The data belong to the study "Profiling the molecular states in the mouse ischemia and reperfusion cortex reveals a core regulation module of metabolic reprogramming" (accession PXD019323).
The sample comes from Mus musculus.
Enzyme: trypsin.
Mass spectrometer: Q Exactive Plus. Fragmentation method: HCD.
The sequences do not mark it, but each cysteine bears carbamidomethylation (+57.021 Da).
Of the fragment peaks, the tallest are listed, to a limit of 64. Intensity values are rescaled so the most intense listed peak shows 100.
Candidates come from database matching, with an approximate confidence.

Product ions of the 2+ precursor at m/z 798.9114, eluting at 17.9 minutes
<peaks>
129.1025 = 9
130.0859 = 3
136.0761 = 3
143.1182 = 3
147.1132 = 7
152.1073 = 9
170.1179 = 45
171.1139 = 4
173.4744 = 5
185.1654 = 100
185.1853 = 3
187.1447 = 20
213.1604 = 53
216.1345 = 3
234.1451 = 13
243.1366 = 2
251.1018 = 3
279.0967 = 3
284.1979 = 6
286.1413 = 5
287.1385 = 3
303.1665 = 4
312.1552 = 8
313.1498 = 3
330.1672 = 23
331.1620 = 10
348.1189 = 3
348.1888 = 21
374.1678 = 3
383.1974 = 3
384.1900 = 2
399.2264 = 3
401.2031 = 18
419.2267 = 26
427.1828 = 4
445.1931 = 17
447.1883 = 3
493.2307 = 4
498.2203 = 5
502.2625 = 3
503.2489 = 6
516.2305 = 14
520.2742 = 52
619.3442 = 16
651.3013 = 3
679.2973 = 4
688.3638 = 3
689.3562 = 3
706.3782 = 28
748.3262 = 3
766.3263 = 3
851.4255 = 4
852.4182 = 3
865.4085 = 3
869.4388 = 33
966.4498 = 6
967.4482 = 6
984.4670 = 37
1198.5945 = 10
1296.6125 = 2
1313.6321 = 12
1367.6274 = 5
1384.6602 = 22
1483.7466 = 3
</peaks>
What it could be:
1) IVADK[hydroxyisobutyryl]DYSVTANSK, 90%
PTMs: hydroxyisobutyrylation on K5
Elemental formula: C69H113N17O26
Calculated monoisotopic mass: 1595.8043 Da
Share of listed intensity explained: 81%
Bonds covered: 12 of 13
Neutral mass: 1595.808 Da
Residues whose order the peaks leave open: I1-V2
Identified fragments: {"147.1132": "y1", "234.1451": "y2", "348.1888": "y3", "419.2267": "y4", "520.2742": "y5", "619.3442": "y6", "706.3782": "y7", "869.4388": "y8", "984.4670": "y9", "1198.5945": "y10", "1313.6321": "y11", "1384.6602": "y12", "213.1604": "b2", "284.1979": "b3", "399.2264": "b4", "129.1025": "y1-H2O", "130.0859": "y1-NH3", "216.1345": "y2-H2O", "331.1620": "y3-NH3", "502.2625": "y5-H2O", "503.2489": "y5-NH3", "688.3638": "y7-H2O", "851.4255": "y8-H2O", "852.4182": "y8-NH3", "966.4498": "y9-H2O", "967.4482": "y9-NH3", "1367.6274": "y12-NH3", "185.1654": "a2", "143.1182": "int(VA-CO)", "171.1139": "int(VA)", "251.1018": "int(YS)", "279.0967": "int(DY)", "286.1413": "int(VAD)", "287.1385": "int(TAN)", "330.1672": "int(DK[hydroxyisobutyryl])", "374.1678": "int(TANS)", "401.2031": "int(ADK[hydroxyisobutyryl])", "445.1931": "int(DK[hydroxyisobutyryl]D)", "493.2307": "int(K[hydroxyisobutyryl]DY)", "516.2305": "int(ADK[hydroxyisobutyryl]D)", "136.0761": "imm. Y"}